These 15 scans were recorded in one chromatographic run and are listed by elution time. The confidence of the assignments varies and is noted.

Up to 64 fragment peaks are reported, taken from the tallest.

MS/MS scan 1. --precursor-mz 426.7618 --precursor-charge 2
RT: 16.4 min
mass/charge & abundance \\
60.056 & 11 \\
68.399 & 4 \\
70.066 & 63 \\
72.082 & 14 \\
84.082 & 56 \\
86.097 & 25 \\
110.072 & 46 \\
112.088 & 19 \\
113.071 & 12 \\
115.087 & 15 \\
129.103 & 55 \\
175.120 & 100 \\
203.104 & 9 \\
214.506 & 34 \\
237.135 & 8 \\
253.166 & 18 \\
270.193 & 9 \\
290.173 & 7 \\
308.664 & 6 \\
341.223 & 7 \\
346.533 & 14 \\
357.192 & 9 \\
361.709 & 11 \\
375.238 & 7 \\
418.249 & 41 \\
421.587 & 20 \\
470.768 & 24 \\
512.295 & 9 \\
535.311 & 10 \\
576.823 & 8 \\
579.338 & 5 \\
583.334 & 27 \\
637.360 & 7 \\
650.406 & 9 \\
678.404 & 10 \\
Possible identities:
* LRAHTVR (0.99)
Peak labels:
m/z 72.082: imm(V)
m/z 86.097: imm(L/I)
m/z 110.072: imm(H)
m/z 112.088: imm(R-NH3)
m/z 175.120: y(1)
m/z 253.166: b(2)-NH3
m/z 270.193: b(2)
m/z 290.173: b(5)²⁺
m/z 361.709: y(6)-NH3²⁺
m/z 375.238: y(3)
m/z 418.249: precursor-NH3²⁺
m/z 512.295: y(4)
m/z 579.338: b(5)
m/z 583.334: y(5)
m/z 678.404: b(6)

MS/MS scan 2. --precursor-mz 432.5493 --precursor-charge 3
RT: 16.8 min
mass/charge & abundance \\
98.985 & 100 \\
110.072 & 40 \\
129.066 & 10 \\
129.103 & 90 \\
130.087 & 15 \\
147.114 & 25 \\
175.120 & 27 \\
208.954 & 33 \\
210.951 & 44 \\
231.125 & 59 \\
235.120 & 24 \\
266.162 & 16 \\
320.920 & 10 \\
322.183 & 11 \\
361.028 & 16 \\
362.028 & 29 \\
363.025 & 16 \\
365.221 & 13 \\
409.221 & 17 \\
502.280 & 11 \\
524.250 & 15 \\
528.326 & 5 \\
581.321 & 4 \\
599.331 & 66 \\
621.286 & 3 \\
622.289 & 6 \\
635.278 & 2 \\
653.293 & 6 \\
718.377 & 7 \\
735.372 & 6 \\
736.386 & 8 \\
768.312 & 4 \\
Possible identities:
* KRKDDEDSFR (0.90)
Peak labels:
m/z 175.120: y(1)
m/z 322.183: y(2)
m/z 409.221: y(3)
m/z 524.250: y(4)
m/z 528.326: b(4)
m/z 635.278: y(5)-H2O
m/z 653.293: y(5)
m/z 768.312: y(6)

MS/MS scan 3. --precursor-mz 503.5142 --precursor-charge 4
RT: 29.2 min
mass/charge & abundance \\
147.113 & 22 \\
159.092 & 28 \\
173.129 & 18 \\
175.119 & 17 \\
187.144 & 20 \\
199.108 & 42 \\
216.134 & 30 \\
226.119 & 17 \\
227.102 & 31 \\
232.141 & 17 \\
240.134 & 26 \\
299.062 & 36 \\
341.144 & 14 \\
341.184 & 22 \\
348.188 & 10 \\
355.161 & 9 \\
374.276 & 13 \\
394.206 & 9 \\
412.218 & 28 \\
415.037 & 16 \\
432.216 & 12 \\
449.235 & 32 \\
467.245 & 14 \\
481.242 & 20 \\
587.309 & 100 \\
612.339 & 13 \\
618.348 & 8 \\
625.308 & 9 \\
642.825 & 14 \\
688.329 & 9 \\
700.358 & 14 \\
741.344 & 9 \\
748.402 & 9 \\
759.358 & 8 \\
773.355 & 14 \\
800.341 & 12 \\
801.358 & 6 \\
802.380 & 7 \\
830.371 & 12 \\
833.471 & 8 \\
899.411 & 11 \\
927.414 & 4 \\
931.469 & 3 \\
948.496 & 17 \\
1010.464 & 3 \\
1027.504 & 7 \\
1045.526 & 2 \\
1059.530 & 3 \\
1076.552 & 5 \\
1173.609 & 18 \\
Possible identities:
* APTAALSPEPQDSKEDVKK (0.99)
Peak labels:
m/z 147.113: y(1)
m/z 341.144: int. PQD
m/z 341.184: b(4)
m/z 355.161: int. EPQ
m/z 374.276: y(3)
m/z 394.206: b(5)-H2O
m/z 412.218: b(5)
m/z 467.245: y(12)³⁺
m/z 587.309: y(10)²⁺
m/z 612.339: b(7)
m/z 618.348: y(5)
m/z 642.825: y(11)-H2O²⁺
m/z 700.358: y(12)²⁺
m/z 833.471: y(7)
m/z 931.469: y(8)-NH3
m/z 948.496: y(8)
m/z 1045.526: b(11)-H2O
m/z 1059.530: y(9)-NH3
m/z 1076.552: y(9)
m/z 1173.609: y(10)

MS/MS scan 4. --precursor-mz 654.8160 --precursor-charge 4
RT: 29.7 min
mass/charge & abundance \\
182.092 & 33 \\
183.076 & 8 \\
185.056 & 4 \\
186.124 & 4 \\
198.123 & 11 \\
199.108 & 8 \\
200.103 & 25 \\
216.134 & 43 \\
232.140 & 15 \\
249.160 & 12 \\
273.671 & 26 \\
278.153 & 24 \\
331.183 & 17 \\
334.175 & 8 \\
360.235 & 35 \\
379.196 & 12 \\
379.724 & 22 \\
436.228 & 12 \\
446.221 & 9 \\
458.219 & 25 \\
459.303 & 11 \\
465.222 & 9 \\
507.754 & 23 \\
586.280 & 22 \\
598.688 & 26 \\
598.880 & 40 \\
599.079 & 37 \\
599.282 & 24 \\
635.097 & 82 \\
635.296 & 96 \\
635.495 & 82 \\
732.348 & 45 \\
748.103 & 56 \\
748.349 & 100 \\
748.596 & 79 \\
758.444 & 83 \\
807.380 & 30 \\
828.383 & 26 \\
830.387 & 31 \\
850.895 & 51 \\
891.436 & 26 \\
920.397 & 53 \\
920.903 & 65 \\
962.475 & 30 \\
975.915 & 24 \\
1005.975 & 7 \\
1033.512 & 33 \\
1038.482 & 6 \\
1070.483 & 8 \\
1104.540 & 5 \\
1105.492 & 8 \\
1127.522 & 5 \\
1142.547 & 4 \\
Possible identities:
* KAEQQQREEAGGEAAAAAAERGEMK (0.90)
Peak labels:
m/z 278.153: y(2)
m/z 446.221: y(8)²⁺
m/z 635.296: y(19)³⁺
m/z 748.349: b(14)-NH3²⁺
m/z 891.436: y(8)
m/z 962.475: y(9)
m/z 1033.512: y(10)
m/z 1104.540: y(11)

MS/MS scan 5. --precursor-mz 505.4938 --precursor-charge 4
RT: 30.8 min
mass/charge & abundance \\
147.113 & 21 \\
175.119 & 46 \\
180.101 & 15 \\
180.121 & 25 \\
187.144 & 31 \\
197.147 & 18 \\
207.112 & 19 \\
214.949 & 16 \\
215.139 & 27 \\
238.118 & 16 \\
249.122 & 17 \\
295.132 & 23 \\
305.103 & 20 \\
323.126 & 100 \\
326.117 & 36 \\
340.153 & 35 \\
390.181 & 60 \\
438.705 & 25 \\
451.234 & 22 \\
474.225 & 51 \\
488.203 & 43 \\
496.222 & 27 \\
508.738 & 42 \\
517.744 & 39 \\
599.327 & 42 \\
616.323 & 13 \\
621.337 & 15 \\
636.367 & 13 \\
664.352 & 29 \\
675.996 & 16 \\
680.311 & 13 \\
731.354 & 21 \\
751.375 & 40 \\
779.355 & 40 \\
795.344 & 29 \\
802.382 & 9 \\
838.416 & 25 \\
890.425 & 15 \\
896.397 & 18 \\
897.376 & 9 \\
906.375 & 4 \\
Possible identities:
* HNRDANAPASFSSSSTLEK (0.90)
Peak labels:
m/z 147.113: y(1)
m/z 390.181: b(7)²⁺
m/z 438.705: b(8)²⁺
m/z 474.225: b(9)²⁺
m/z 508.738: b(10)-H2O²⁺
m/z 517.744: b(10)²⁺
m/z 664.352: y(6)
m/z 751.375: y(7)
m/z 779.355: b(7)
m/z 838.416: y(8)

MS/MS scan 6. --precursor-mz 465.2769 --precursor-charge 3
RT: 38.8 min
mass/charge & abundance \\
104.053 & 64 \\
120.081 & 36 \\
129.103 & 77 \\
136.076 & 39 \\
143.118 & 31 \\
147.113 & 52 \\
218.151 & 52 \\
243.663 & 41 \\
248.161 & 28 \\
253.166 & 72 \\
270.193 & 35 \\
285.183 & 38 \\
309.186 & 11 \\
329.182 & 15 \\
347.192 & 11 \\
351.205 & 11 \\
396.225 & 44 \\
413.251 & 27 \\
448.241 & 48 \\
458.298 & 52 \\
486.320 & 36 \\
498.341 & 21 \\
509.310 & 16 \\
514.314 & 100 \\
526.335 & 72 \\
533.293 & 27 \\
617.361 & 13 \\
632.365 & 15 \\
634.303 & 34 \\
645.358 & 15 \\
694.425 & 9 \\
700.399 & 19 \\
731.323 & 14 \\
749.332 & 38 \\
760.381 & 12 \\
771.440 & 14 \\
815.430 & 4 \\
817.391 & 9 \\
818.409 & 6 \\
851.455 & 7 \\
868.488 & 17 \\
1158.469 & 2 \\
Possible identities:
* KGINIPANQPITK (0.99)
Peak labels:
m/z 129.103: y(1)-H2O
m/z 147.113: y(1)
m/z 248.161: y(2)
m/z 396.225: b(4)-NH3
m/z 413.251: b(4)
m/z 458.298: y(4)
m/z 498.341: a(5)
m/z 509.310: b(5)-NH3
m/z 526.335: b(5)
m/z 694.425: b(7)
m/z 700.399: y(6)
m/z 771.440: y(7)
m/z 868.488: y(8)

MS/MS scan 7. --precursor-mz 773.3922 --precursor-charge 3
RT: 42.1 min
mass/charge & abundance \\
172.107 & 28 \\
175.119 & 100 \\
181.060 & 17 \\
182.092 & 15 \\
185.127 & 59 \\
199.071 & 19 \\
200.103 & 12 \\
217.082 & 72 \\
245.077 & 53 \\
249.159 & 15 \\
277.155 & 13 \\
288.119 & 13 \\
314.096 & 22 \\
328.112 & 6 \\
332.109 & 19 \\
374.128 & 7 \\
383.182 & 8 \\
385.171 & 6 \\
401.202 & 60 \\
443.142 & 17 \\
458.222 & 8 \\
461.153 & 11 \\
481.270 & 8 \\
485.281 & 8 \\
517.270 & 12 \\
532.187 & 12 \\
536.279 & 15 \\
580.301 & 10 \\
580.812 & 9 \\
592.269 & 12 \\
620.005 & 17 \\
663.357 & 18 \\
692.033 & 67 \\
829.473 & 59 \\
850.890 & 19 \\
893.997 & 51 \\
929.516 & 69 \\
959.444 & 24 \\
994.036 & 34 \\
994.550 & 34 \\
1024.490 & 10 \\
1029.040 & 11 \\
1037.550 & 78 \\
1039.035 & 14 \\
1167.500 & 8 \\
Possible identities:
* DESEAEKEKLQRLPEYTPR (0.90)
Peak labels:
m/z 175.119: y(1)
m/z 217.082: a(2)
m/z 245.077: b(2)
m/z 288.119: int. SEA
m/z 314.096: b(3)-H2O
m/z 332.109: b(3)
m/z 443.142: b(4)-H2O
m/z 458.222: int. EAEK
m/z 461.153: b(4)
m/z 532.187: b(5)
m/z 536.279: y(4)
m/z 692.033: y(17)³⁺
m/z 829.473: y(13)²⁺
m/z 893.997: y(14)²⁺
m/z 929.516: y(15)²⁺
m/z 994.036: y(16)²⁺
m/z 1029.040: y(17)-NH3²⁺
m/z 1037.550: y(17)²⁺

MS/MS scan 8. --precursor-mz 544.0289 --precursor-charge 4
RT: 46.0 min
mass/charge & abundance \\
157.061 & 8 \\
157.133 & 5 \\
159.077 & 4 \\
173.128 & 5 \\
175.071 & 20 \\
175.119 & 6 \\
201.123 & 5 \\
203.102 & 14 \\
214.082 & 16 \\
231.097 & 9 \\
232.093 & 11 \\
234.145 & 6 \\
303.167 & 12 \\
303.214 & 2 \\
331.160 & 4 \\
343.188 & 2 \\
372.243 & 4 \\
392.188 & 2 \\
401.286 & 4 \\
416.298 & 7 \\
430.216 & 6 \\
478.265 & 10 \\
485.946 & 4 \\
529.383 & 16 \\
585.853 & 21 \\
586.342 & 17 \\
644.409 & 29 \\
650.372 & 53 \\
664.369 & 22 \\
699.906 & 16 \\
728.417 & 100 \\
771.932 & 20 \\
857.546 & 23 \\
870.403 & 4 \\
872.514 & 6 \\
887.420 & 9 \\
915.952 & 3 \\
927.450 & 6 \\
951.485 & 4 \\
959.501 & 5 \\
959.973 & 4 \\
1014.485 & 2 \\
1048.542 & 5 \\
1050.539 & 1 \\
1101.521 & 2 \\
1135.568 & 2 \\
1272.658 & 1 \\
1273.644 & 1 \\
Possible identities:
* AALSAAAAHHHSPWTVSPFSK (0.90)
Peak labels:
m/z 234.145: y(2)
m/z 478.265: y(4)
m/z 664.369: y(6)
m/z 915.952: y(17)²⁺
m/z 951.485: y(8)
m/z 1048.542: y(9)
m/z 1135.568: y(10)
m/z 1272.658: y(11)
Probably co-isolated: SSGVEGRDVVDLIRK, 3+, precursor 543.97. Ions: b(2) 175.071, b(3) 232.093, y(2) 303.214, b(4) 331.160, y(3) 416.298, y(4) 529.383, y(5) 644.409, b(9) 887.420, b(11) 1101.521

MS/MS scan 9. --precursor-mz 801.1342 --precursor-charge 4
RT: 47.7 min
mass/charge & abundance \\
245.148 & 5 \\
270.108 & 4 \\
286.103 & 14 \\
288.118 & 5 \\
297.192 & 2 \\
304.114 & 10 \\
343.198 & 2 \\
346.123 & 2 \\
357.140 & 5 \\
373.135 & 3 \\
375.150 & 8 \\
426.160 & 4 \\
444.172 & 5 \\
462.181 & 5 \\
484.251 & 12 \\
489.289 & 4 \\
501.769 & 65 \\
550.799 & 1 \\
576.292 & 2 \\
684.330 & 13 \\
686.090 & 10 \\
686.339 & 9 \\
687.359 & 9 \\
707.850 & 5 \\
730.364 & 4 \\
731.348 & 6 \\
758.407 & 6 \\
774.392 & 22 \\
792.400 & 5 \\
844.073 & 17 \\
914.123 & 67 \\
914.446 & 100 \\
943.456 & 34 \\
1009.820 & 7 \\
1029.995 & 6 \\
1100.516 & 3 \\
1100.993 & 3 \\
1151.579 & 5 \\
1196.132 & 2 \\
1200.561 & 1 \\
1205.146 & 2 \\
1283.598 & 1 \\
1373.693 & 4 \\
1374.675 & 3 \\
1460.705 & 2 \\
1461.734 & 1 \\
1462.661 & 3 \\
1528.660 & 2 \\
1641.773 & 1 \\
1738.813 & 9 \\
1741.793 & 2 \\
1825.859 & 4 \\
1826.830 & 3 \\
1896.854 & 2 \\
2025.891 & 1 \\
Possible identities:
* SSEASPLGGLRPHNASSADSYDPISTDASRR (0.90)
Peak labels:
m/z 245.148: y(4)²⁺
m/z 270.108: int. SEA-H2O
m/z 286.103: b(3)-H2O
m/z 288.118: int. SEA
m/z 304.114: b(3)
m/z 357.140: b(4)-H2O
m/z 375.150: b(4)
m/z 444.172: b(5)-H2O
m/z 462.181: b(5)
m/z 489.289: y(4)
m/z 501.769: y(9)²⁺
m/z 684.330: y(12)²⁺
m/z 687.359: y(6)-H2O
m/z 774.392: y(7)-H2O
m/z 792.400: y(7)
m/z 844.073: y(24)³⁺
m/z 914.123: y(26)³⁺

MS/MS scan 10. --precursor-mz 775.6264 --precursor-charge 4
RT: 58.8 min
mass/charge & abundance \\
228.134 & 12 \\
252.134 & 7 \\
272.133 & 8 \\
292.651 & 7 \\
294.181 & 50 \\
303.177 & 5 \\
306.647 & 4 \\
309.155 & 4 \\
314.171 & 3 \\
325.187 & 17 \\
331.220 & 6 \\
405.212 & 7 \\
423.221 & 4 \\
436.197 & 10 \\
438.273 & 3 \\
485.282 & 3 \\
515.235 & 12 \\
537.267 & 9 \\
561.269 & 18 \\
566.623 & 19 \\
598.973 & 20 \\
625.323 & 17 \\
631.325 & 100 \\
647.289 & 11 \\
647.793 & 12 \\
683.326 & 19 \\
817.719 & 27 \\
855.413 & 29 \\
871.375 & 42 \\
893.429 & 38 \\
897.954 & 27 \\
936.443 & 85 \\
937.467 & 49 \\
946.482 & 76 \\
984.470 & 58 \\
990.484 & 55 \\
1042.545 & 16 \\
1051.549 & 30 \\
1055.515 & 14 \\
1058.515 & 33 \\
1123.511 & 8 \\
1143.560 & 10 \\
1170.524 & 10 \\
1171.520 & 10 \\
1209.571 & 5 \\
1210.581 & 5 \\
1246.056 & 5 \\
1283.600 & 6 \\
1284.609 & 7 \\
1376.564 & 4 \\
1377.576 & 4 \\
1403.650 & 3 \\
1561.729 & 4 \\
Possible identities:
* RDGWPAMGIHGDKSQQERDWVLNEFK (0.90)
Peak labels:
m/z 272.133: b(2)
m/z 294.181: y(2)
m/z 306.647: b(5)²⁺
m/z 405.212: y(3)-H2O
m/z 423.221: y(3)
m/z 436.197: b(8)²⁺
m/z 515.235: b(4)
m/z 537.267: y(4)
m/z 561.269: b(10)²⁺
m/z 647.289: b(12)²⁺
m/z 647.793: b(12)²⁺ iso1
m/z 683.326: b(6)
m/z 871.375: b(8)
m/z 984.470: b(9)
m/z 1058.515: y(17)²⁺
m/z 1143.560: y(19)²⁺
m/z 1284.609: y(22)-NH3²⁺
m/z 1403.650: b(24)²⁺

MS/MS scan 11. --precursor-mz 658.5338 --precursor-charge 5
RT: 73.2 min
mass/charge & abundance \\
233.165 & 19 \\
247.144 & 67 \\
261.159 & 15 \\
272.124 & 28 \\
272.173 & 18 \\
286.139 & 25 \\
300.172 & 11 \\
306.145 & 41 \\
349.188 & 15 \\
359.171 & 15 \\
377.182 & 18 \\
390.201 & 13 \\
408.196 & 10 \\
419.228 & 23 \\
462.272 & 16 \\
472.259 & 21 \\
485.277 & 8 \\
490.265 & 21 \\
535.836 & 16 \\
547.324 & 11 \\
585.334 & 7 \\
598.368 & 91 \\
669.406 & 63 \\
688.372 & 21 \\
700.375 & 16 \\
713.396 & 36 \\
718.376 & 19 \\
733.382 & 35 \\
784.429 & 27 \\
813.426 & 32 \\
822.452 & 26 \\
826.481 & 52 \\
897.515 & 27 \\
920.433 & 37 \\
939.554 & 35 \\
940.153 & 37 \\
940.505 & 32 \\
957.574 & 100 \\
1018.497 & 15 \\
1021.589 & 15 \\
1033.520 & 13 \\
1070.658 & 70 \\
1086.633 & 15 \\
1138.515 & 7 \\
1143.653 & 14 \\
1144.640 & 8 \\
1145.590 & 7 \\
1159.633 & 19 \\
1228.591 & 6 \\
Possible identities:
* GDVAEGDLIEHFSQFGAVEKAEIIADKQSGK (0.90)
Peak labels:
m/z 272.124: b(3)
m/z 419.228: y(4)
m/z 547.324: y(5)
m/z 700.375: y(13)-NH3²⁺
m/z 718.376: y(20)³⁺
m/z 733.382: y(7)
m/z 822.452: y(16)²⁺
m/z 1145.590: y(21)²⁺
m/z 1159.633: y(11)

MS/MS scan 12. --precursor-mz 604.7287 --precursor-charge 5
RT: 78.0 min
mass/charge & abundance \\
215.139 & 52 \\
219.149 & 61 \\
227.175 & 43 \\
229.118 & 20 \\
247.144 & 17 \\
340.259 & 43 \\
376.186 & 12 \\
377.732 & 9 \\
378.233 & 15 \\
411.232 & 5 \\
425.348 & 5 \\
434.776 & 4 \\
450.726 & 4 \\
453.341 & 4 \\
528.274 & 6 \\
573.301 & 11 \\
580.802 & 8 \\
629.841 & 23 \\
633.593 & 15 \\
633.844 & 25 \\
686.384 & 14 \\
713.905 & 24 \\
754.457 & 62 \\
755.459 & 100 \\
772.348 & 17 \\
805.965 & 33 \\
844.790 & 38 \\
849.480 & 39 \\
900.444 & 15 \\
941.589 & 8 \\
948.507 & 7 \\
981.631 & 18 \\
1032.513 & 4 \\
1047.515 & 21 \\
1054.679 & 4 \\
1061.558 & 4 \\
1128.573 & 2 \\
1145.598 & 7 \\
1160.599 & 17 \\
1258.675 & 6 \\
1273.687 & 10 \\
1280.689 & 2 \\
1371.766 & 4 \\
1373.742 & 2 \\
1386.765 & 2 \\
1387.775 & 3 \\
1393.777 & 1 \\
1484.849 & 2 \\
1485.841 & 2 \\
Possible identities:
* FVEIPGQKYKDTNLLILFKEDYFAK (0.90)
Peak labels:
m/z 219.149: a(2)
m/z 247.144: b(2)
m/z 340.259: int. LLI
m/z 376.186: b(3)
m/z 411.232: int. PGQK
m/z 450.726: y(7)²⁺
m/z 453.341: int. LLIL
m/z 580.802: y(9)²⁺
m/z 772.348: y(6)
m/z 900.444: y(7)
m/z 1047.515: y(8)
m/z 1160.599: y(9)
m/z 1273.687: y(10)
m/z 1386.765: y(11)
m/z 1387.775: y(11) iso1

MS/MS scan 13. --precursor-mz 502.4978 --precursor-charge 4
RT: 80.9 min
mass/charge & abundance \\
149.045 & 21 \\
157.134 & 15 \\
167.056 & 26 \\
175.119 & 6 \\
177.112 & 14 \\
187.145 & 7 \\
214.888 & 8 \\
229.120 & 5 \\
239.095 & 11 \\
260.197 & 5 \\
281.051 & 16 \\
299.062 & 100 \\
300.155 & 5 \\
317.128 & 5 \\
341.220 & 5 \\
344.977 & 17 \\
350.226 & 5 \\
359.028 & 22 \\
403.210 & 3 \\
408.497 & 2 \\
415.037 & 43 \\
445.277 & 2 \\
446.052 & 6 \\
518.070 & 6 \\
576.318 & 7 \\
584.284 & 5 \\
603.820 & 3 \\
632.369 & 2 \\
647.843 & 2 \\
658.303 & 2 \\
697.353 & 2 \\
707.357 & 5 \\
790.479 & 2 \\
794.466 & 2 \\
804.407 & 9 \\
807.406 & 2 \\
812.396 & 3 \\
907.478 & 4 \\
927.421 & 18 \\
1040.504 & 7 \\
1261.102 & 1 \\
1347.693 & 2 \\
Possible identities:
* YRYTLDDLYPMMNALK (0.90)
Peak labels:
m/z 260.197: y(2)
m/z 445.277: y(4)
m/z 576.318: y(5)
m/z 584.284: b(4)
m/z 707.357: y(6)
m/z 804.407: y(7)
m/z 812.396: b(6)
m/z 927.421: b(7)
m/z 1040.504: b(8)

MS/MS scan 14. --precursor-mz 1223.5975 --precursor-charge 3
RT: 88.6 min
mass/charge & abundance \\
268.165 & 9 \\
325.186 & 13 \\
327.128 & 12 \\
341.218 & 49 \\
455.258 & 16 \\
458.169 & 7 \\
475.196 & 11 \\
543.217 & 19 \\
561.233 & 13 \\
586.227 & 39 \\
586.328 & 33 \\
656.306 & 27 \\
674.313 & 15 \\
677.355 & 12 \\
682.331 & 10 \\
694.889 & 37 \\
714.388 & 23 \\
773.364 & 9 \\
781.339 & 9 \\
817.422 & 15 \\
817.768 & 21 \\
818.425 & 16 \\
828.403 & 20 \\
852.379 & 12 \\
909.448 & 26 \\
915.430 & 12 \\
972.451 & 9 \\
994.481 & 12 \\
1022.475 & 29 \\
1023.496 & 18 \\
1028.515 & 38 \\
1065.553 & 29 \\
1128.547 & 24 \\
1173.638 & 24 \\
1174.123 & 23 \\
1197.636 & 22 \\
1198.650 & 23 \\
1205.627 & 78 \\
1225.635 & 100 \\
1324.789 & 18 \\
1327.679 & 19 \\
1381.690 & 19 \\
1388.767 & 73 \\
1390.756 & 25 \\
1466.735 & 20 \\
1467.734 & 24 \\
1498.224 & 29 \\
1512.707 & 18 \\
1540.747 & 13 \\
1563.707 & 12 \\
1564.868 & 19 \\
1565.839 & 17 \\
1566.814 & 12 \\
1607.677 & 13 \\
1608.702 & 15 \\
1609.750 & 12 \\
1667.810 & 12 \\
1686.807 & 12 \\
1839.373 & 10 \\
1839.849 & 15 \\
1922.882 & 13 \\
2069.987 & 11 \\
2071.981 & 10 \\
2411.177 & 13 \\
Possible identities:
* DLMGGSLPNDMQPGPSPESEAGLPLLGVGM(+15.99)IHNPPK (0.60)
Peak labels:
m/z 268.165: int. GLP
m/z 325.186: int. LPN
m/z 327.128: int. PND
m/z 341.218: y(3)
m/z 455.258: y(4)
m/z 458.169: int. PNDM
m/z 543.217: b(6)-H2O
m/z 561.233: b(6)
m/z 586.227: int. PNDMQ
m/z 656.306: b(7)-H2O
m/z 674.313: b(7)
m/z 694.889: y(13)²⁺
m/z 909.448: y(8)
m/z 1065.553: y(10)
m/z 1205.627: y(24)²⁺
m/z 1388.767: y(13)
m/z 1498.224: y(29)²⁺

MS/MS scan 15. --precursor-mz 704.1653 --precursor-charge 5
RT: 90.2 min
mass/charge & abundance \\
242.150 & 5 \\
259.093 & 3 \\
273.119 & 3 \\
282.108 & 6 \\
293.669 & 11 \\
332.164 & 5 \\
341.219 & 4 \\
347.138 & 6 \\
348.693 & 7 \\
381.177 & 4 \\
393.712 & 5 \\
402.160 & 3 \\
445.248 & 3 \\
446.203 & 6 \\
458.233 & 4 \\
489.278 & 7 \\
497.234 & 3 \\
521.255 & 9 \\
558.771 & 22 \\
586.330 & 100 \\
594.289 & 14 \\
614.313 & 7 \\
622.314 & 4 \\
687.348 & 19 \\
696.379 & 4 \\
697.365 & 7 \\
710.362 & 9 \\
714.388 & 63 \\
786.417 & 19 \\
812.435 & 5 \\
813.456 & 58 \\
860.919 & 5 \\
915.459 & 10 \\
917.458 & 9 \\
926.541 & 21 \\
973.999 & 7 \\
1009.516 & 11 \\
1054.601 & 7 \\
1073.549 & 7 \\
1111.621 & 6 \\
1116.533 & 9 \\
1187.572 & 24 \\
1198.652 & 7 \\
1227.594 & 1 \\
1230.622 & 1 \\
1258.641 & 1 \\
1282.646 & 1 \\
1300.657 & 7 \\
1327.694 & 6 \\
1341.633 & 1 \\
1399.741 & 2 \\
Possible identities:
* M(+15.99)ALIQLGSVEEAIQALIELHNHDLGENHHLR (0.90)
Peak labels:
m/z 332.164: b(3)
m/z 445.248: b(4)
m/z 614.313: y(10)²⁺
m/z 812.435: b(8)-H2O
m/z 860.919: y(14)²⁺
m/z 917.458: y(15)²⁺
m/z 973.999: y(16)²⁺
m/z 1009.516: y(17)²⁺
m/z 1073.549: y(18)²⁺
m/z 1227.594: y(10)
m/z 1258.641: b(12)
m/z 1341.633: y(11)

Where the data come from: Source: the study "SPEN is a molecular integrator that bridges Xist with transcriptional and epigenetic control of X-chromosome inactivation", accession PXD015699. Sample organism: Mus musculus. Conditions of this sample: material: nuclear extract; extract: GFP-trap immunoprecipitate. The digesting enzyme was trypsin. The peptide ions were fragmented by HCD; the mass spectrometer was Q Exactive HF-X.